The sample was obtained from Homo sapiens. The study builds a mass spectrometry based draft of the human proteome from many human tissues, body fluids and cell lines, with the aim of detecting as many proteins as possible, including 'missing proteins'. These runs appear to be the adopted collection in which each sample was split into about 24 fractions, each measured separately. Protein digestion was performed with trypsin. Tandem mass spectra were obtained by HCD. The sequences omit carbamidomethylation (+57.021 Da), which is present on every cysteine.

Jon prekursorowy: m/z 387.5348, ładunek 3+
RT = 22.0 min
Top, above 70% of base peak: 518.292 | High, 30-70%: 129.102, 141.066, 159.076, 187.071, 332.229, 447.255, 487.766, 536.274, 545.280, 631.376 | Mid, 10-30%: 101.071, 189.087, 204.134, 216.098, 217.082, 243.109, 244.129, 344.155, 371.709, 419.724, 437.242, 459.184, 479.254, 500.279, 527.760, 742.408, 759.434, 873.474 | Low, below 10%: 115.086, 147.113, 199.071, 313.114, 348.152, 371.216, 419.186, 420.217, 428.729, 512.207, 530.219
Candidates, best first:
* ADTNQLADKGK: very high
Chemical formula: C47H81N15O19
Calculated monoisotopic mass: 1159.5833 Da
Precursor mass error: -0.6 ppm
Bonds covered: 10 of 10
Source protein: Trans-Golgi network integral membrane protein 2 (TGOLN2, O43493)
Position in protein: 278-288
Observed mass: 1159.583 Da
Annotation:
147.113: y1
204.134: y2
332.229: y3
447.255: y4
518.292: y5
631.376: y6
759.434: y7
873.474: y8
437.242: y8^2
487.766: y9^2
545.280: y10^2
187.071: b2
530.219: b5
129.102: y1-H2O
500.279: y5-H2O
742.408: y7-NH3
371.216: y7-H2O^2
371.709: y7-NH3^2
428.729: y8-NH3^2
479.254: y9-NH3^2
536.274: y10-H2O^2
512.207: b5-H2O
159.076: a2
189.087: DT-CO internal
199.071: DT-H2O internal
216.098: TN internal
217.082: DT internal
243.109: NQ internal
244.129: DK internal
344.155: TNQ internal
459.184: DTNQ internal
101.071: Q immonium